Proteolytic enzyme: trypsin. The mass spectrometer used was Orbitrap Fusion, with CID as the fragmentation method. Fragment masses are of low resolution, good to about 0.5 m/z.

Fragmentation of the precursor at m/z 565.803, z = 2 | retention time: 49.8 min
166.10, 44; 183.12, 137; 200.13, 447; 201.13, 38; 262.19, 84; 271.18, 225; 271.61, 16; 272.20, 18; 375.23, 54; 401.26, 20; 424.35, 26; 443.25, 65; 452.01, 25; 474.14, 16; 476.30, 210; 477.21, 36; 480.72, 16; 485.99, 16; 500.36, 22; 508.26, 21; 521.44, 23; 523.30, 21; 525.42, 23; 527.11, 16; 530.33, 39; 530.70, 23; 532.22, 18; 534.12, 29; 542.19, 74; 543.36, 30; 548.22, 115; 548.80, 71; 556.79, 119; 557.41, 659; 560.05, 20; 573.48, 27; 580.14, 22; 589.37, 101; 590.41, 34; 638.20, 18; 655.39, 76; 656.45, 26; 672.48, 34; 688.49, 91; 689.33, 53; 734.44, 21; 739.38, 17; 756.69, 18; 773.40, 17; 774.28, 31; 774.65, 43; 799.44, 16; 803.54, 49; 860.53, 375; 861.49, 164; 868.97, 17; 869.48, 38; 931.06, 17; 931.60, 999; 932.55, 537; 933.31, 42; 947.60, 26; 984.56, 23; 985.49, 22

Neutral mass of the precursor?
1129.591 Da [(m/z − 1.00728) × 2].

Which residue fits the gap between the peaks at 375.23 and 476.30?
Peak-to-peak difference 101.07; matches threonine (T), residue mass 101.05.

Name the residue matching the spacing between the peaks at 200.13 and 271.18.
Measured gap 71.05 versus residue mass 71.04: a match to alanine (A).

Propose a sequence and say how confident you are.
AQAGDVITIDK [0.99]

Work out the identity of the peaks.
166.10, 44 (none); 183.12, 137 (b2-NH3); 200.13, 447 (b2); 201.13, 38 (none); 262.19, 84 (y2); 271.18, 225 (b3); 271.61, 16 (none); 272.20, 18 (none); 375.23, 54 (y3); 401.26, 20 (none); 424.35, 26 (none); 443.25, 65 (b5); 452.01, 25 (none); 474.14, 16 (none); 476.30, 210 (y4); 477.21, 36 (y4 iso1); 480.72, 16 (none); 485.99, 16 (none); 500.36, 22 (none); 508.26, 21 (none); 521.44, 23 (none); 523.30, 21 (none); 525.42, 23 (none); 527.11, 16 (none); 530.33, 39 (y10^2+); 530.70, 23 (none); 532.22, 18 (none); 534.12, 29 (none); 542.19, 74 (b6); 543.36, 30 (b6 iso1); 548.22, 115 (none); 548.80, 71 (none); 556.79, 119 (p-H2O^2+); 557.41, 659 (none); 560.05, 20 (none); 573.48, 27 (none); 580.14, 22 (none); 589.37, 101 (y5); 590.41, 34 (y5 iso1); 638.20, 18 (none); 655.39, 76 (b7); 656.45, 26 (b7 iso1); 672.48, 34 (none); 688.49, 91 (y6); 689.33, 53 (y6 iso1); 734.44, 21 (none); 739.38, 17 (b8-NH3); 756.69, 18 (none); 773.40, 17 (none); 774.28, 31 (none); 774.65, 43 (none); 799.44, 16 (none); 803.54, 49 (y7); 860.53, 375 (y8); 861.49, 164 (y8 iso1); 868.97, 17 (none); 869.48, 38 (b9); 931.06, 17 (none); 931.60, 999 (y9); 932.55, 537 (y9 iso1); 933.31, 42 (none); 947.60, 26 (none); 984.56, 23 (b10); 985.49, 22 (none)

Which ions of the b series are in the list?
b2, b3, b5, b6, b7, b9 and b10.